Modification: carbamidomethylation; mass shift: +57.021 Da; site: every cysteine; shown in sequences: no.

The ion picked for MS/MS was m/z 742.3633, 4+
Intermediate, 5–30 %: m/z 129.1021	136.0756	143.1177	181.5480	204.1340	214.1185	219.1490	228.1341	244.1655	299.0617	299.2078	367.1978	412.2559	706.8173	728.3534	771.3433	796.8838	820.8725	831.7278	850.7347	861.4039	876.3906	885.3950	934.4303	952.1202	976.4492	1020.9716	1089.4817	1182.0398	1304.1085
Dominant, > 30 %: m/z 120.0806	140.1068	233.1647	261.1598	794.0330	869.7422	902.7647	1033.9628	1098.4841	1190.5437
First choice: IFVGGIK[Propionyl]EDTEEHHLRDYFEQYGK
ID confidence: fairly high
Modifications: propionylation on K7 | Calculated mass: 2965.4246 Da | Backbone bonds with an ion: 14 of 23 | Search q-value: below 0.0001 | Observed mass: 2965.424 Da | Stretches of unproven order: I1-F2, T10-E11, H14-D17, Y18-Q21, G23-K24
Interpreted peaks: 120.0806 = immonium F; 129.1021 = y1-H2O; 136.0756 = immonium Y; 204.1340 = y2; 214.1185 = internal VGG; 228.1341 = internal GGI; 233.1647 = a2; 261.1598 = b2; 367.1978 = y3; 412.2559 = internal GGIK[Propionyl]; 728.3534 = y11^2; 794.0330 = y18^3; 796.8838 = y12^2; 831.7278 = y19^3; 850.7347 = y20^3; 861.4039 = y13^2; 869.7422 = y21^3; 902.7647 = y22^3; 934.4303 = y7; 976.4492 = y15^2; 1033.9628 = y16^2; 1089.4817 = y17-H2O^2; 1098.4841 = y17^2; 1182.0398 = y18-NH3^2; 1190.5437 = y18^2; 1304.1085 = y21^2

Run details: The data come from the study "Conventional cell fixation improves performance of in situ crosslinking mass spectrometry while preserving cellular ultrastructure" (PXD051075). Species in the dataset: Escherichia coli and Homo sapiens. Experimental condition: strain: A549; material: cells; treatment: 4% formaldehyde fixation; dose: 1 mM labeling reagent; time: 30 min labeling; medium: Ham's F-12K with 10% FBS. Proteins were digested with trypsin. The peptide ions were fragmented by HCD; the mass spectrometer was Orbitrap Eclipse.